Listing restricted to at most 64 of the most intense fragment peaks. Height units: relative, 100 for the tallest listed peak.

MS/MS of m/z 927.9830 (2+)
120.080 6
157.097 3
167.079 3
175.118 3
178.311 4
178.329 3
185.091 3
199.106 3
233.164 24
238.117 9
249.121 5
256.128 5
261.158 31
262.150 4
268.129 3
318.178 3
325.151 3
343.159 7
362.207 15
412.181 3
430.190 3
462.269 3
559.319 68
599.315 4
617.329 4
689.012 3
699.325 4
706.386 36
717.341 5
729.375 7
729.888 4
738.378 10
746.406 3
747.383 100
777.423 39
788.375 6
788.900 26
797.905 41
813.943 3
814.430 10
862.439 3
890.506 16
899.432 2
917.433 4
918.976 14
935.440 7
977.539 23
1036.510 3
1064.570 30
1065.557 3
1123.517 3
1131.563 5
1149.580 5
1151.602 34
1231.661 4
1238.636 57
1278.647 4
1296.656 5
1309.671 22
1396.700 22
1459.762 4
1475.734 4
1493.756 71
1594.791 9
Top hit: LFTPSASSSSLAFPSLSR
Confidence in the match: 99%
Modified residues: none
Bonds covered: 15 of 17
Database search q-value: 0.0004
Observed mass: 1853.951 Da
Interpreted peaks:
* 175.118 = y1
* 262.150 = y2
* 462.269 = y4
* 559.319 = y5
* 706.386 = y6
* 777.423 = y7
* 890.506 = y8
* 977.539 = y9
* 1064.570 = y10
* 1151.602 = y11
* 1238.636 = y12
* 1309.671 = y13
* 1396.700 = y14
* 1493.756 = y15
* 747.383 = y15^2
* 1594.791 = y16
* 797.905 = y16^2
* 261.158 = b2
* 362.207 = b3
* 617.329 = b6
* 1149.580 = b12
* 1296.656 = b13
* 1475.734 = y15-H2O
* 738.378 = y15-H2O^2
* 788.900 = y16-H2O^2
* 862.439 = y17-H2O^2
* 599.315 = b6-H2O
* 1131.563 = b12-H2O
* 233.164 = a2
* 918.976 = precursor-H2O^2
* 157.097 = internal-PS-CO
* 167.079 = internal-PS-H2O
* 185.091 = internal-PS
* 199.106 = internal-TP
* 238.117 = internal-PSA-H2O
* 249.121 = internal-FT
* 256.128 = internal-PSA
* 343.159 = internal-PSAS
* 430.190 = internal-PSASS
* 120.080 = immonium F

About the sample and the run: The study's record names Yarrowia lipolytica and Rhodotorula toruloides. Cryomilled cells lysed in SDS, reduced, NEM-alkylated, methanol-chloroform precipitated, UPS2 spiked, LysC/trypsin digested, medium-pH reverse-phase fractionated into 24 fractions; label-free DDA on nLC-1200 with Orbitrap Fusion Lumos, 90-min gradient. The digestion used trypsin. The fragments were produced by HCD.